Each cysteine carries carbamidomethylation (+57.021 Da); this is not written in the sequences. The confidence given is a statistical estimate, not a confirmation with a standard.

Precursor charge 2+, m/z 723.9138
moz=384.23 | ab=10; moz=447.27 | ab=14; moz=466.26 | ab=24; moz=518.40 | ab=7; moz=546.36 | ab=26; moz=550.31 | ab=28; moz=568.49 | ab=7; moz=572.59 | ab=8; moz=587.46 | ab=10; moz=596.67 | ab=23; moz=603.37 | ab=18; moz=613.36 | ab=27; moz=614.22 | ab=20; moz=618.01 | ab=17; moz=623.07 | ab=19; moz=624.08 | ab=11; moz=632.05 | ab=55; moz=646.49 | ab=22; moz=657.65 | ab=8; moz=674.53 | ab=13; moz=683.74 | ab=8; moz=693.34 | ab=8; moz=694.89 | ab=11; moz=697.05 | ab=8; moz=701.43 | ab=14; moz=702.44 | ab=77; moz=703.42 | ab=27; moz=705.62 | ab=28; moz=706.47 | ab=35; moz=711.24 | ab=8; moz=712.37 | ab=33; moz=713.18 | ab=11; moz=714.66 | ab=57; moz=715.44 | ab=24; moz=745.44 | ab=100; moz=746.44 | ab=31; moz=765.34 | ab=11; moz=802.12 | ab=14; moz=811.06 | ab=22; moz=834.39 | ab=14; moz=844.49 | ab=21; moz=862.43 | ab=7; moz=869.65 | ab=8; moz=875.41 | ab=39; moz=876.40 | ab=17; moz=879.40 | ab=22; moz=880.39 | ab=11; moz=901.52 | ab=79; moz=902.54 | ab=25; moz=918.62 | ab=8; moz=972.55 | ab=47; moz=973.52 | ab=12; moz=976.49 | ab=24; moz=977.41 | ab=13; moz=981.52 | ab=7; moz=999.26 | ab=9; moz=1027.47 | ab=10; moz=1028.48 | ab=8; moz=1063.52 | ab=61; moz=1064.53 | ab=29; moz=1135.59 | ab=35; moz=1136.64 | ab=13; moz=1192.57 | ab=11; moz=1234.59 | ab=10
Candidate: VLVYAGVPETIASK (99%)
Formula: C67H111N15O20; Precursor error: +0.0 ppm; Intensity explained: 43%; Protein: Alanine--tRNA ligase (KP509_17G026800, A0A8T2SWV6)
Matched peaks:
ion	m/z
y7	745.44
y9	901.52
b7	702.44
p-18^2	714.66
y10	972.55
y11	1135.59
y7 iso1	746.44
b7 iso1	703.42
b5	546.36
y9 iso1	902.54
y8	844.49
b6	603.37
y12^2	618.01
a4	447.27
y11 iso1	1136.64
y10 iso1	973.52
y12	1234.59
y11^2	568.49
a5	518.40

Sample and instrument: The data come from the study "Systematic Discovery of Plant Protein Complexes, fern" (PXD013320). The material is from Ceratopteris richardii. Experimental condition: run type: fraction series; material: frond extract; extract: native extract, size exclusion chromatography. Enzyme: trypsin. The instrument used was Orbitrap Fusion. Fragments were measured at unit resolution, so match them within 0.5 m/z.